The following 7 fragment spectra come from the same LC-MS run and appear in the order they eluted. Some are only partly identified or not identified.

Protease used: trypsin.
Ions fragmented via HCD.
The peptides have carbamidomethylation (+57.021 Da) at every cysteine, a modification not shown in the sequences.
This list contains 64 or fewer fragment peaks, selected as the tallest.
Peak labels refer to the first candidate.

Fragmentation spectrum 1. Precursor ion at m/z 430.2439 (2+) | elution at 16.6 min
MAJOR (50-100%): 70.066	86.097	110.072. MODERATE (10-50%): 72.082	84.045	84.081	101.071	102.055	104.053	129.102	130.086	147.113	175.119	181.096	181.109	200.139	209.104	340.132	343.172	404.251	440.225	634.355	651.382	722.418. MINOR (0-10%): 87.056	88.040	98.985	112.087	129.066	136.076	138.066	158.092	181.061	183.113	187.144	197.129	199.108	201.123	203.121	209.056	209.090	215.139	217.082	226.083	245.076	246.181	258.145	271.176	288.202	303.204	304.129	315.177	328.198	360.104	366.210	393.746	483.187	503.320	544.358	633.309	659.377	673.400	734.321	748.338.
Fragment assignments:
175.119 y1 +R
288.202 y2 +L
651.382 y5 +SYL
722.418 y6 +A
209.104 b2 +HA
158.092 y1-NH3
271.176 y2-NH3
634.355 y5-NH3
181.109 a2
86.097 Imm-L/I
110.072 Imm-H
112.087 Imm-R-NH3
136.076 Imm-Y
Match: HASYLLR
P(correct): 0.90
Competing matches: nothing close
Mods: none
Precursor error: +2.4 ppm
Cleavages seen: 4 of 6
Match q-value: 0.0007
Neutral mass: 858.473 Da
Residues the ladder does not order: S3-L5

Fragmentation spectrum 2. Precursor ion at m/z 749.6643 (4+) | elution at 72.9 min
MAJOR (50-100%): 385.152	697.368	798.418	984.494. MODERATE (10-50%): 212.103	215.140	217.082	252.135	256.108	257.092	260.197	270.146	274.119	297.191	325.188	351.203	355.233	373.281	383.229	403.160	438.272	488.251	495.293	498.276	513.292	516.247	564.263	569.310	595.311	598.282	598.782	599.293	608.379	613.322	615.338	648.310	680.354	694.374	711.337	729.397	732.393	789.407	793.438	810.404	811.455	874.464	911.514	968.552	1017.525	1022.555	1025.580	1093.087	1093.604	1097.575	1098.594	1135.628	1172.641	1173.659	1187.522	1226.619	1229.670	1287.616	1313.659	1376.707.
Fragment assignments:
260.197 y2 +LK
373.281 y3 +I
911.514 y8
968.552 y9 +G
1025.580 y10 +G
513.292 y10++
1172.641 y11 +F
1229.670 y12 +G
615.338 y12++
1376.707 y13 +F
732.393 y14++ +S
789.407 y15++ +N
874.464 y17++ +GI
1093.087 y22++
811.455 b8
1022.555 b11 +PGG
1135.628 b12 +L
680.354 b7-H2O
793.438 b8-H2O
212.103 int(PGG)
252.135 int(PTA-H2O)
270.146 int(PTA)
325.188 int(LPGG)
383.229 int(PTAL)
438.272 int(PGGLI)
495.293 int(PGGLIG)
Match: VVTEPTALPGGLIGINSFGFGGSNTHVILK
P(correct): 0.90
Competing matches: nothing close
Mods: none
Precursor error: +3.4 ppm
Cleavages seen: 14 of 29
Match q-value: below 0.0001
Neutral mass: 2994.628 Da
Residues the ladder does not order: V1-L8, P9-G11, G14-I15, S23-V27, L29-K30
Probably co-isolated: WSEIWTGAAFFGK (2+), giving b2 274.119, y3 351.203, b3 403.160, b4 516.247, y5 569.310, y7 697.368, y8 798.418, y9 984.494, y10 1097.575, y11 1226.619, y12 1313.659

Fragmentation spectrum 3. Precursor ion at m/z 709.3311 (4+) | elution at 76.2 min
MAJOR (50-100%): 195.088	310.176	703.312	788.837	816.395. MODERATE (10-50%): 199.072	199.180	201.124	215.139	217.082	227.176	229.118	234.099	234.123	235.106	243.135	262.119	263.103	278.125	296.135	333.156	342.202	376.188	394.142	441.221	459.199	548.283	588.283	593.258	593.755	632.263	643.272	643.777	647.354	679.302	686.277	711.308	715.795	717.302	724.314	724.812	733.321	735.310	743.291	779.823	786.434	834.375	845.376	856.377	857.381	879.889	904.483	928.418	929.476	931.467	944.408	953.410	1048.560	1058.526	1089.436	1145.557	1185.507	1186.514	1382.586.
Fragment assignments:
310.176 y2 +YK
441.221 y3 +M
588.283 y4 +F
703.312 y5 +D
816.395 y6 +I
929.476 y7 +L
1058.526 y8 +E
1145.557 y9 +S
195.088 b2 +GH
296.135 b3 +T
459.199 b4 +Y
735.310 b6 +EF
834.375 b7 +V
643.272 b11++
724.812 b12++ +Y
788.837 b13++ +Q
845.376 b14++ +L
953.410 b16++ +SE
686.277 y5-NH3
278.125 b3-H2O
717.302 b6-H2O
715.795 b12-H2O++
779.823 b13-H2O++
879.889 b15-H2O++
944.408 b16-H2O++
199.072 int(SE-H2O)
199.180 int(LI-CO)
201.124 int(LS)
215.139 int(EL-CO)
217.082 int(SE)
227.176 int(LI)
229.118 int(ID)
235.106 int(DF-CO)
243.135 int(EL)
263.103 int(DF)
342.202 int(LID)
376.188 int(EFV)
394.142 int(DFM)
643.777 b11++ M+1
Match: GHTYEFVGPHCYQLSELIDFMYK
P(correct): 0.99
Competing matches: nothing close
Mods: only the fixed ones
Precursor error: +2.6 ppm
Cleavages seen: 16 of 22
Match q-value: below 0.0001
Neutral mass: 2833.295 Da
Residues the ladder does not order: G1-H2, E5-F6, G8-C11, Y22-K23

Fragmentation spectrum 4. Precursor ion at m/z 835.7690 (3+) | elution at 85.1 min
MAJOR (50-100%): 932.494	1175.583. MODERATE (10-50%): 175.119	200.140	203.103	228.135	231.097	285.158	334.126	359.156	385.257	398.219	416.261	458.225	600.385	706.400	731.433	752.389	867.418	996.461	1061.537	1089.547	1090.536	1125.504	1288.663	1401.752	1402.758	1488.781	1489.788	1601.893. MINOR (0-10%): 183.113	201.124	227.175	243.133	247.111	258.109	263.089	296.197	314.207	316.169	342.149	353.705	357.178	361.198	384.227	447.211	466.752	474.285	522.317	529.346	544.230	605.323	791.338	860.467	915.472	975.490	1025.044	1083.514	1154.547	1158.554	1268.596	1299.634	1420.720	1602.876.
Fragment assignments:
175.119 y1 +R
385.257 y3 +PI
522.317 y4 +H
706.400 y6 +PS
353.705 y6++
932.494 y8 +PE
466.752 y8++
1061.537 y9 +E
1175.583 y10 +N
1288.663 y11 +I
1401.752 y12 +L
1488.781 y13 +S
231.097 b2 +TE
359.156 b3 +Q
458.225 b4 +V
791.338 b7 +MMA
915.472 y8-NH3
1158.554 y10-NH3
203.103 a2
183.113 int(LS-H2O)
200.140 int(QV-CO)
201.124 int(LS)
227.175 int(LL)
228.135 int(QV)
258.109 int(EQ)
263.089 int(MM)
296.197 int(LLS-H2O)
314.207 int(LLS)
316.169 int(MAL)
334.126 int(MMA)
357.178 int(EQV)
447.211 int(MMAL)
1402.758 y12 M+1
1489.788 y13 M+1
Match: TEQVMMALLSLINEPEPSHPIR
P(correct): 0.99
Competing matches: nothing close
Mods: none
Precursor error: +3.4 ppm
Cleavages seen: 14 of 21
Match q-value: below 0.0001
Neutral mass: 2504.285 Da
Residues the ladder does not order: T1-E2, M5-A7, P15-E16, P17-S18, P20-I21

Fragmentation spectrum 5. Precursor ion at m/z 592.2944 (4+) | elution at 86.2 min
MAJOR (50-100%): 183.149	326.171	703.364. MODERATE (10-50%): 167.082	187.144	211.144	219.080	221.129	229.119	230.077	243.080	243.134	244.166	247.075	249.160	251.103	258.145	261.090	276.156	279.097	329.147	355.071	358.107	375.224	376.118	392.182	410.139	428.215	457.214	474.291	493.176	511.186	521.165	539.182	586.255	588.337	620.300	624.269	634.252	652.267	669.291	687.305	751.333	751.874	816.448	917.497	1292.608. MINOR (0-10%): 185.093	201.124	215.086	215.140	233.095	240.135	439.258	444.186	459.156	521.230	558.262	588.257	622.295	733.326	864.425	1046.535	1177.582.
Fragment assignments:
276.156 y2 +EK
375.224 y3 +V
474.291 y4 +V
588.337 y5 +N
703.364 y6 +D
816.448 y7 +I
917.497 y8 +T
1046.535 y9 +E
1177.582 y10 +M
1292.608 y11 +D
751.874 y13++ +PI
261.090 b2 +EM
376.118 b3 +D
539.182 b4 +Y
652.267 b5 +I
751.333 b6 +V
864.425 b7 +L
258.145 y2-H2O
243.080 b2-H2O
358.107 b3-H2O
634.252 b5-H2O
733.326 b6-H2O
233.095 a2
511.186 a4
624.269 a5
183.149 int(LP-CO)
187.144 int(TI-CO)
201.124 int(ID-CO)
211.144 int(LP)
215.140 int(TI)
219.080 int(MD-CO)
229.119 int(ID)
230.077 int(DN)
247.075 int(MD)
251.103 int(DY-CO)
279.097 int(DY)
326.171 int(PID)
329.147 int(DNV)
392.182 int(DYI)
410.139 int(MDY)
428.215 int(DNVV)
439.258 int(LPID)
457.214 int(PIDM)
586.255 int(PIDME)
687.305 int(PIDMET)
Match: EMDYIVLPIDMETIDNVVEK
P(correct): 0.99
Competing matches: nothing close
Mods: none
Precursor error: +2.2 ppm
Cleavages seen: 16 of 19
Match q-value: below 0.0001
Neutral mass: 2365.148 Da
Residues the ladder does not order: E1-M2, P8-I9, E19-K20

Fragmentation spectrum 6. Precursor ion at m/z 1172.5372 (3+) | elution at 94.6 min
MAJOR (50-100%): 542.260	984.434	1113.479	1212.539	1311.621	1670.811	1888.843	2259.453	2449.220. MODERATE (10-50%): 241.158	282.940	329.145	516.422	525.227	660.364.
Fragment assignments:
984.434 y8
1113.479 y9 +E
1212.539 y10 +V
1311.621 y11 +V
1888.843 y16
329.145 b3 +NDV
542.260 b5 +NV
525.227 b5-NH3
Match: NDVNVSSVVDADGLIEGNYDQVVESFDDMELK
P(correct): 0.60
Competing matches: something else (0.40)
Neutral mass: 3514.590 Da

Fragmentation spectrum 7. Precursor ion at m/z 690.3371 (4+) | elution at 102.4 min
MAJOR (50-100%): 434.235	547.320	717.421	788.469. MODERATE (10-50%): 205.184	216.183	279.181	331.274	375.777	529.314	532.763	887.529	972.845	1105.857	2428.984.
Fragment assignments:
434.235 y4
547.320 y5 +L
717.421 y7 +GL
788.469 y8 +A
887.529 y9 +V
529.314 y5-H2O
Match: GEYCMFNDDIQGTAAVVVAGLLASTR
P(correct): 0.60
Competing matches: something else (0.40)
Neutral mass: 2757.319 Da